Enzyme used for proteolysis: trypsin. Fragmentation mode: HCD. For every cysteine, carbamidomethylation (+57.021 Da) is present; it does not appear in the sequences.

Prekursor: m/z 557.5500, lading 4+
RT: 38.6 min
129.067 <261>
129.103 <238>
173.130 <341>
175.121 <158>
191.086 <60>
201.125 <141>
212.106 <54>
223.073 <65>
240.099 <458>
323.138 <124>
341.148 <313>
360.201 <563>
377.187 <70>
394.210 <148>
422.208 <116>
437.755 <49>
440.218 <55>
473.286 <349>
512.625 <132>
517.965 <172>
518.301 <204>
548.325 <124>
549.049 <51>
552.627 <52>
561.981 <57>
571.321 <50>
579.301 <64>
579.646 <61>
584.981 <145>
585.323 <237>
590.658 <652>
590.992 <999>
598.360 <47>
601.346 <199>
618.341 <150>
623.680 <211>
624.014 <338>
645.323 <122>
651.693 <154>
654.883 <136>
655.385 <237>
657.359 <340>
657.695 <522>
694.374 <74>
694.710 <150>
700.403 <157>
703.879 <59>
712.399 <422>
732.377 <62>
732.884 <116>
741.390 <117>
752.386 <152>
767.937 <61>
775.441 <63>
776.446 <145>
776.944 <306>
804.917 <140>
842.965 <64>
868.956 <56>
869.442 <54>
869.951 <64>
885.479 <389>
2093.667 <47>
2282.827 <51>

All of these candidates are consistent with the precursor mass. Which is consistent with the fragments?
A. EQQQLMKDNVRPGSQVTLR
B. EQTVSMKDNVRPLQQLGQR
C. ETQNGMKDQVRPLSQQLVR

B; EQTVSMKDNVRPLQQLGQR.

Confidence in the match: 0.99
Interpreted peaks: y15³⁺ 13C = 590.992, y15³⁺ = 590.658, y3 = 360.201, y17³⁺ 13C = 657.695, b2-H2O = 240.099, y12²⁺ = 712.399, y15²⁺ = 885.479, y4 = 473.286, internal TV-CO = 173.130, y17³⁺ = 657.359, y16³⁺ 13C = 624.014, b3-H2O = 341.148, y16³⁺ = 623.680, y13³⁺ 13C = 518.301, y5 = 601.346, y13³⁺ = 517.965, y1 = 175.121, y13²⁺ = 776.446, internal TV = 201.125, b14-H2O²⁺ = 804.917, y11²⁺ = 654.883, y9²⁺ = 548.325, b15-NH3²⁺ 13C = 869.951, y13-NH3²⁺ = 767.937, y12-NH3²⁺ = 703.879, b15-H2O²⁺ = 868.956, b4-H2O = 440.218, b15-NH3²⁺ = 869.442